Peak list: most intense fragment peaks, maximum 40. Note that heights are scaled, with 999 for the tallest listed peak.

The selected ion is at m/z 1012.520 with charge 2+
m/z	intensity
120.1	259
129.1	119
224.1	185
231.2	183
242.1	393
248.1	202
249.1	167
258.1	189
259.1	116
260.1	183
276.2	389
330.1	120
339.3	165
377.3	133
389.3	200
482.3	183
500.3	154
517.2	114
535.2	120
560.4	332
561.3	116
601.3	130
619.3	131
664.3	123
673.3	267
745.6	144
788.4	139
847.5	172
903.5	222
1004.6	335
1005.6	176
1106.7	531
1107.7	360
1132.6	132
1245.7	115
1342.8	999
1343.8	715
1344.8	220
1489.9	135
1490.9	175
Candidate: GTTFQFPLQTTELGNLEK, confident
Molecular formula: C91H142N22O30 | Cleavages seen: 11 of 17 | From protein: PLAT domain-containing protein (A0A913YSR0) | Residues: 1190-1207
Peak identities:
120.1 Imm-F
129.1 y1-H2O
242.1 b3-H2O
258.1 y2-H2O
260.1 b3
276.2 y2
389.3 y3
517.2 b5-H2O
535.2 b5
560.4 y5
561.3 y5 M+1
664.3 b6-H2O
673.3 y6
745.6 y13++
903.5 y8
1004.6 y9
1005.6 y9 M+1
1132.6 y10
1245.7 y11
1342.8 y12
1343.8 y12 M+1
1489.9 y13

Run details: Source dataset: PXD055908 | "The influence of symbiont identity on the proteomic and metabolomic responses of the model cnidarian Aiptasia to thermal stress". The material is from Exaiptasia diaphana. The sample: material: host tissue fraction (symbionts removed). Digest: trypsin. MS2 spectra: HCD, acquired on Orbitrap Fusion Lumos. The fragment scans are low resolution (about ±0.5 m/z).